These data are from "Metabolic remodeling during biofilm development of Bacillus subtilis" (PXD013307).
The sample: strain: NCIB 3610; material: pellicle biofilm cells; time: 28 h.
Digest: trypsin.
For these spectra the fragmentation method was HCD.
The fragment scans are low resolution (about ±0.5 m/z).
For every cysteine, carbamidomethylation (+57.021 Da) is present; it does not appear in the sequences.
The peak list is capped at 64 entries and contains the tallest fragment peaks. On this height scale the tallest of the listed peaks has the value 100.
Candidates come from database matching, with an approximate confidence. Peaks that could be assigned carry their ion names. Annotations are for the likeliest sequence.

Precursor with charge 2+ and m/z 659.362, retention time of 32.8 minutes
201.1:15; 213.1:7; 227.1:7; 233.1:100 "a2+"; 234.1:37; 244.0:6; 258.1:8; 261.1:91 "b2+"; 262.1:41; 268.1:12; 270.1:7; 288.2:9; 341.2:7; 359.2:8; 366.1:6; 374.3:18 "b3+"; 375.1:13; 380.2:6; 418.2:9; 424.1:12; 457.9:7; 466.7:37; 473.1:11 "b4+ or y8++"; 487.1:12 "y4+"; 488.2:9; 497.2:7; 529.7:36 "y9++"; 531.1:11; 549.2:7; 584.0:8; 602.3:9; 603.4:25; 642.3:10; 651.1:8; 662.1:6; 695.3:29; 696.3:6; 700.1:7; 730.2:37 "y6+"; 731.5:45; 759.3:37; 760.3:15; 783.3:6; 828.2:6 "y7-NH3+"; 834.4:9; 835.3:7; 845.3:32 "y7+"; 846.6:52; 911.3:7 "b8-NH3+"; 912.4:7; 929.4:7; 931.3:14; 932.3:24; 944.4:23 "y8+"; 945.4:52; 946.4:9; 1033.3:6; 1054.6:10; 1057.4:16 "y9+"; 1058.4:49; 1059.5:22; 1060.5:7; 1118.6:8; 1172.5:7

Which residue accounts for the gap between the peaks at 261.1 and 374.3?
The gap is 113.2, which matches leucine or isoleucine (L/I), residue mass 113.1.

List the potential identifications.
LFLVDSRPQDK (98%)

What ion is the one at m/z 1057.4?
The ion at m/z 1057.4 is y9+, corresponding to the last 9 residues (LVDSRPQDK), charge 1+.